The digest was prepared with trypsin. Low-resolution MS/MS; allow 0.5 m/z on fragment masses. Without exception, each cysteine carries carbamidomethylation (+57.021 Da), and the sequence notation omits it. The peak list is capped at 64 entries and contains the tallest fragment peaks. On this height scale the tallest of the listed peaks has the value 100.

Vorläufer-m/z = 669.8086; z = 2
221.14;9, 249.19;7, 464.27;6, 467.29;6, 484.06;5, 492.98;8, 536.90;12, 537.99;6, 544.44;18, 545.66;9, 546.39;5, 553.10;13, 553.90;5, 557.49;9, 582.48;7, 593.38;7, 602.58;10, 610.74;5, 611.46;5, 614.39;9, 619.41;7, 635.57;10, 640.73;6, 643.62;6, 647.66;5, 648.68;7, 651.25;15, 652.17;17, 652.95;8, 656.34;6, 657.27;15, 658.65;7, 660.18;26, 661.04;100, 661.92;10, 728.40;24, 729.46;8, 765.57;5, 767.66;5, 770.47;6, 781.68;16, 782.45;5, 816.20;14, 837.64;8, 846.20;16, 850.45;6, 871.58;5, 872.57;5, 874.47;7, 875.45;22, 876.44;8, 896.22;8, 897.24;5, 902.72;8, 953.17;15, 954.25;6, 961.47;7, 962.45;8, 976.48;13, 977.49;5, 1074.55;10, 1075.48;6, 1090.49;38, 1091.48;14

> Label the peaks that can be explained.
467.29  y3
614.39  y4
728.40  y5
875.45  y6
976.48  y7
1090.49  y8
619.41  y9^2
249.19  b2
464.27  b4
611.46  b5
872.57  b7
536.90  y8-H2O^2
593.38  b5-H2O
221.14  a2
661.04  parent-H2O^2
729.46  y5 13C
876.44  y6 13C
977.49  y7 13C
1091.48  y8 13C

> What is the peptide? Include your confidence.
{"TFNTFNFYER": "99%"}

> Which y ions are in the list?
y3, y4, y5, y6, y7, y8 and y9.